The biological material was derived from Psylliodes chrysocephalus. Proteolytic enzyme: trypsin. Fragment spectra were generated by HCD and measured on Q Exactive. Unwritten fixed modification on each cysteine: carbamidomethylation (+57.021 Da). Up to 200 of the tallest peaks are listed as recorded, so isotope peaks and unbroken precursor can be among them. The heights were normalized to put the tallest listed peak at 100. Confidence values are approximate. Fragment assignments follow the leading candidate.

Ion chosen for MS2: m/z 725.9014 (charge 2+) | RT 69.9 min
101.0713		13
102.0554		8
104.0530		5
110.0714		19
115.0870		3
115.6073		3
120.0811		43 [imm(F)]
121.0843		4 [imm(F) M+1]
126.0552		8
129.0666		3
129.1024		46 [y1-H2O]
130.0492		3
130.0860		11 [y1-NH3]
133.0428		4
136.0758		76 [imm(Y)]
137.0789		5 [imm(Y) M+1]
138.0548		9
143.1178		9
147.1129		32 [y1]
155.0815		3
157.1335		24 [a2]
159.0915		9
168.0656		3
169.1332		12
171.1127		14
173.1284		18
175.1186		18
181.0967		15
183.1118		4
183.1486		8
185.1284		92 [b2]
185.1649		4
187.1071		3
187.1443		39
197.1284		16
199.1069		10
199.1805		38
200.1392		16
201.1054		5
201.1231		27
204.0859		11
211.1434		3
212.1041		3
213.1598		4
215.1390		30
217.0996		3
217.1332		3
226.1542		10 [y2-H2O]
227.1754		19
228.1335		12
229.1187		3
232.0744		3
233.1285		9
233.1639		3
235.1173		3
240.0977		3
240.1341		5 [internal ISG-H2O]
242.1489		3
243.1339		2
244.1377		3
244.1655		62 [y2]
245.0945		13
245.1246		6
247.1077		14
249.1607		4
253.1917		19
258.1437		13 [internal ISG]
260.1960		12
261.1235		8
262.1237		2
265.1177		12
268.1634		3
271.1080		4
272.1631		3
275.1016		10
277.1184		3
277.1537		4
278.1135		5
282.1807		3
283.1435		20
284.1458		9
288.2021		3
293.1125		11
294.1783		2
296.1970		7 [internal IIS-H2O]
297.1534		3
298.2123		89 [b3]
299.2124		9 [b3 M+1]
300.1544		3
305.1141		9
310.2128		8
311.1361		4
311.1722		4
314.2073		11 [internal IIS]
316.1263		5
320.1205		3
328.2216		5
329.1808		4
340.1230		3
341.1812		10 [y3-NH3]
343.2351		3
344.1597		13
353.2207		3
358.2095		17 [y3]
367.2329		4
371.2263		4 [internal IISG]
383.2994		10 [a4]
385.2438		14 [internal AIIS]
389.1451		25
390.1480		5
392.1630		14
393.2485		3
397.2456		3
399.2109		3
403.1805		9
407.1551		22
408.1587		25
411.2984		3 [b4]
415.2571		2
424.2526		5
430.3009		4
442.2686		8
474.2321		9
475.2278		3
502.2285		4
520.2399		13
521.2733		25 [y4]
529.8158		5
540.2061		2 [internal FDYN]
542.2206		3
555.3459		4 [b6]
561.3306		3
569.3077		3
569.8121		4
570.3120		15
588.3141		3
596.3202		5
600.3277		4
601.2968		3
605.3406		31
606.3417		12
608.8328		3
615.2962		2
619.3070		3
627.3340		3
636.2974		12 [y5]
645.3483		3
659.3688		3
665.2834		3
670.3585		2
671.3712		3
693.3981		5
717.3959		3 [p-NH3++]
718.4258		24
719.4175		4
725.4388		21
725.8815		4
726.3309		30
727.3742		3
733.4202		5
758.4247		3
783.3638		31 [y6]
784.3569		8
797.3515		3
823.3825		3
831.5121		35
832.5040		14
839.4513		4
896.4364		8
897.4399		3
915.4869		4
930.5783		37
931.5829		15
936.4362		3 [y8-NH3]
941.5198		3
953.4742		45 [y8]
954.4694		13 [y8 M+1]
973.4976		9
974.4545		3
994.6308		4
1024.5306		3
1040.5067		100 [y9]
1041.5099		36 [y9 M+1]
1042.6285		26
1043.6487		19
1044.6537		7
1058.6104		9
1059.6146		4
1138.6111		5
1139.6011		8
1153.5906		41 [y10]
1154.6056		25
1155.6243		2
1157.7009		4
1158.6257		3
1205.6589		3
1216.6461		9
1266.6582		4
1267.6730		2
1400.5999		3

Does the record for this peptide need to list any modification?
Nope.

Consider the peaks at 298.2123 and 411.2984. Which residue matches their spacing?
The separation is 113.0861, consistent with leucine or isoleucine (L/I) at residue mass 113.0841.

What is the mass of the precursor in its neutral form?
1449.788 Da, which is the difference m/z − 1.00728 multiplied by 2.

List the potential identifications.
1) LAIISGIFDYNPK 99%

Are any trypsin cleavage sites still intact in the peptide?
There are none.